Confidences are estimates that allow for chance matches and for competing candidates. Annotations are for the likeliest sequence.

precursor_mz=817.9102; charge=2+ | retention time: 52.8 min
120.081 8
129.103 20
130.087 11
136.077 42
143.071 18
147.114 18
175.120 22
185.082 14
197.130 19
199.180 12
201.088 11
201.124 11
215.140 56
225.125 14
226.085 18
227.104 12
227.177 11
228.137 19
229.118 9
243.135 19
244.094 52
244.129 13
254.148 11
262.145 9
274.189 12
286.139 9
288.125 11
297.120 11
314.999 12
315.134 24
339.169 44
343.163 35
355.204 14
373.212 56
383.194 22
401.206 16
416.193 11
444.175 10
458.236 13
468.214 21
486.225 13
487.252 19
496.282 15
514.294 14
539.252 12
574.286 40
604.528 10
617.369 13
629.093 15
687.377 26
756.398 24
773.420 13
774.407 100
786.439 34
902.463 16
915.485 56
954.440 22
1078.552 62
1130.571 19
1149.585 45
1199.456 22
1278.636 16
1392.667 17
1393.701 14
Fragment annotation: [(147.114, "y1 +K"), (373.212, "y3 +PE"), (487.252, "y4 +N"), (574.286, "y5 +S"), (687.377, "y6 +L"), (786.439, "y7 +V"), (915.485, "y8 +E"), (458.236, "y8 2+"), (1078.552, "y9 +Y"), (1149.585, "y10 +A"), (1278.636, "y11 +E"), (1392.667, "y12 +N"), (243.135, "b2 +EI"), (486.225, "b4 +NE"), (129.103, "y1-H2O"), (130.087, "y1-NH3"), (355.204, "y3-H2O"), (225.125, "b2-H2O"), (339.169, "b3-H2O"), (468.214, "b4-H2O"), (539.252, "b5-H2O"), (215.140, "a2"), (201.088, "int EA"), (201.124, "int LS"), (226.085, "int NE-H2O"), (227.104, "int PE"), (228.137, "int IN"), (229.118, "int EV"), (244.094, "int NE"), (297.120, "int NEA-H2O"), (315.134, "int NEA"), (136.077, "immonium Y")]
Leading candidate: EINEAYEVLSNPEK - 0.99
Precursor error: +13.6 ppm
Intensity explained: 59%
Bond coverage: 11 of 13
Neutral mass: 1633.806 Da
Order not fixed by the main ion series: E1-I2, P12-E13

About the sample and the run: Digestion was done with trypsin. The instrument in this experiment was Orbitrap Fusion; ions were fragmented by HCD.